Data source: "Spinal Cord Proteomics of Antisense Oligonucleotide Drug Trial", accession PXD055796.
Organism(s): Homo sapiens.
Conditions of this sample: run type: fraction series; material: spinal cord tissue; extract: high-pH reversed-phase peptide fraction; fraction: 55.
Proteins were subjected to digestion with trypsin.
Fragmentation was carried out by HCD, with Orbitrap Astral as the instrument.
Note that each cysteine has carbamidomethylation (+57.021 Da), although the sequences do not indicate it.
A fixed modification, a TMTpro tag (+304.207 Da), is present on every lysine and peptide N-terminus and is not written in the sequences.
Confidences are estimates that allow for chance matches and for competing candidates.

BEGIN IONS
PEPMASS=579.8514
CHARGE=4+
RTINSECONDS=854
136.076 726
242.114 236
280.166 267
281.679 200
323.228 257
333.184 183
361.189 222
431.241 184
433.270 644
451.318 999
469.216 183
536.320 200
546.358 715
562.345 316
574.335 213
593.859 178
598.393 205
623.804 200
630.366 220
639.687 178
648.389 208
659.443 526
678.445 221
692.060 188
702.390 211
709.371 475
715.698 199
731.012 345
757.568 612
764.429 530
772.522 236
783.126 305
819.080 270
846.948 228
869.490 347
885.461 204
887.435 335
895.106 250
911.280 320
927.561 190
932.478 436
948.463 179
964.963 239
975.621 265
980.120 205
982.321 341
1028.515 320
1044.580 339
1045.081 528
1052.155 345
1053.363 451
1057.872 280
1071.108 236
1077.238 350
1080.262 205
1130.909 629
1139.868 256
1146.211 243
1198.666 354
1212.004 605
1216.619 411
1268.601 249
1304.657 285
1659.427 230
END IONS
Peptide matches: {"QILLYSATFPLSVQK": "high"}
Molecular formula: C97[13C]14H180N20[15N]4O28
Monoisotopic mass: 2315.3750 Da
Precursor error: +0.6 ppm
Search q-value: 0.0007
Taxon: Homo sapiens
Observed mass: 2315.376 Da
Order not fixed by the main ion series: Y5-F9, P10-S12, V13-Q14
Annotation: 136.08 -> imm(Y) | 281.68 -> y2-NH3^2 | 433.27 -> b1 | 451.32 -> y1 | 546.36 -> b2 | 562.35 -> y2-NH3 | 659.44 -> b3 | 678.45 -> y3 | 764.43 -> y11-NH3^2 | 772.52 -> b4 | 975.62 -> y6